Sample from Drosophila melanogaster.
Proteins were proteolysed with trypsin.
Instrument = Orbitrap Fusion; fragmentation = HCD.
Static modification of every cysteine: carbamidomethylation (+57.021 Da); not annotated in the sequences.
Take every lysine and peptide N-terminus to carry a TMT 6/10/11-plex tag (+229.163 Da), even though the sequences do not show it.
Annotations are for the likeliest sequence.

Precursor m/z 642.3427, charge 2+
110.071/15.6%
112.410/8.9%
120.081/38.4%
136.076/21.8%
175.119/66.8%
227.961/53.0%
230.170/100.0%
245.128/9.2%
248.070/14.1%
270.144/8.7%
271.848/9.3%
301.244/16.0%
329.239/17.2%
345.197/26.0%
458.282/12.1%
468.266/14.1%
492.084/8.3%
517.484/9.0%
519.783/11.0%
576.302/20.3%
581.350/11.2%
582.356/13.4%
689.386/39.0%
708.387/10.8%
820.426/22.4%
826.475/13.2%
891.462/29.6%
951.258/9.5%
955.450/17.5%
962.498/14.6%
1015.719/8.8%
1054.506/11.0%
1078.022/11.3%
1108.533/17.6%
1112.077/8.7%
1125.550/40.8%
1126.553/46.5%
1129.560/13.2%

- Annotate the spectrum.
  {"y1": 175.119, "y6": 708.387, "y8": 955.450, "b1": 329.239, "b3": 576.302, "b4": 689.386, "b5": 820.426, "b6": 891.462, "b7": 962.498, "a1": 301.244, "imm(F)": 120.081, "cleaved tag": 230.170}

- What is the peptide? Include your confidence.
  VSCLMAAFR (0.99)